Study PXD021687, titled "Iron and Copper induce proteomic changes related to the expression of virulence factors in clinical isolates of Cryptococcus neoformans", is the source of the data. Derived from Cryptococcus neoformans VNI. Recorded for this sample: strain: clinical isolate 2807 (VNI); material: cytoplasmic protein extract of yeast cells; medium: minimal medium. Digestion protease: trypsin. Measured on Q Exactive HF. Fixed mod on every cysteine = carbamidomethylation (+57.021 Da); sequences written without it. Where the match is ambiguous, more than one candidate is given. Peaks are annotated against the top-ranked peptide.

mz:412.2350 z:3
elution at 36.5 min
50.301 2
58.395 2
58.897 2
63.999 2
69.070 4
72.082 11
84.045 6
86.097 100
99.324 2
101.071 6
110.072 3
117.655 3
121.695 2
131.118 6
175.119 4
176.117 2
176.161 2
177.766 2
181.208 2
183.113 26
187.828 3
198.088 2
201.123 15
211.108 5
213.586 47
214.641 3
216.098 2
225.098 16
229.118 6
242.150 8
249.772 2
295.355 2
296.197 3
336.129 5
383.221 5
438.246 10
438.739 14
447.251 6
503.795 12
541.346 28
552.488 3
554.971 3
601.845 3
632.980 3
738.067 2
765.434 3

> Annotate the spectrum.
175.119 → y1+ +R
541.346 → y5+
765.434 → y7+ +SH
383.221 → y7++
447.251 → y8++ +Q
503.795 → y9++ +I
229.118 → b2+ +EV
438.246 → y8-H2O++
438.739 → y8-NH3++
211.108 → b2-H2O+
201.123 → a2+
198.088 → internal QS-H2O
216.098 → internal QS
225.098 → internal SH
242.150 → internal IQ
72.082 → imm(V)
84.045 → imm(E-H2O)
86.097 → imm(L/I)
101.071 → imm(Q)
110.072 → imm(H)

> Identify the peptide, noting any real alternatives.
EVIQSHPGLVR [very strong]